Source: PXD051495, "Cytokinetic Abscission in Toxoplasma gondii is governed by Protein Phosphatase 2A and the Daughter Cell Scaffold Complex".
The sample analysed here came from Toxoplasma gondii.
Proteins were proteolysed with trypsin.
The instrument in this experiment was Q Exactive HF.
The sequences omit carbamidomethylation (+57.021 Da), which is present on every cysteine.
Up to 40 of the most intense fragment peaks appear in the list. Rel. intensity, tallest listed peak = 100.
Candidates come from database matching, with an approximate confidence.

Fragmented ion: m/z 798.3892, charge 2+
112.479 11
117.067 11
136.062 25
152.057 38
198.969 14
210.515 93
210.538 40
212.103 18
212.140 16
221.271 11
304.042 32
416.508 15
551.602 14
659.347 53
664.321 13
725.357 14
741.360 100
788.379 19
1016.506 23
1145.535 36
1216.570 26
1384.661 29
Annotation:
659.347  y6
788.379  y7
1016.506  y9
1145.535  y10
1216.570  y11
1384.661  y13
741.360  y14++
212.103  b3
Plausible peptides:
  GGPPAAEEVEPQTASR - highly likely, 90%
Modified residues: none
Formula: C66H106N20O26
Monoisotopic mass: 1594.7587 Da
Bond coverage: 7 of 15
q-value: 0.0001
Protein match: GYF domain-containing protein (TGME49_298610, A0A125YK80)